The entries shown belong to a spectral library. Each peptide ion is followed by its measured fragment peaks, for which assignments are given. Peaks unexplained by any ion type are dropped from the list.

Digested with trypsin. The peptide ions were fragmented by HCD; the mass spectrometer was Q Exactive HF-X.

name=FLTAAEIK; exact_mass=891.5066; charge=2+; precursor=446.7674
#peak_mz	I(rel)	ion
120.083	100	F immonium
233.168	73	a2
632.373	62	y6
145.099	35	int. TA-CO
260.201	31	y2
147.115	29	y1
173.095	23	int. TA
373.177	18	int. TAAE
129.104	17	y1-H2O
130.088	16	y1-NH3
261.164	15	b2
155.084	13	int. TA-H2O
531.322	12	y5
745.456	10	y7
460.283	10	y4
244.133	6	int. TAA
226.122	6	int. TAA-H2O
Match confidence: 0.99

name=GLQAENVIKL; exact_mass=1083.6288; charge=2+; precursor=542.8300
#peak_mz	I(rel)	ion
143.120	100	a2
260.201	64	y2
101.073	40	Q immonium
786.483	38	y7
171.115	33	b2
534.321	33	p-NH3 2+
448.770	25	y8-H2O 2+
914.543	19	y8
299.176	19	b3
897.518	17	y8-NH3
373.286	16	y3
715.442	12	y6
242.190	11	y2-H2O
315.135	9	int. AEN
586.402	8	y5
243.173	8	y2-NH3
343.165	7	int. ENV
132.104	6	y1
712.369	6	b7
695.347	6	b7-NH3
Match confidence: 0.99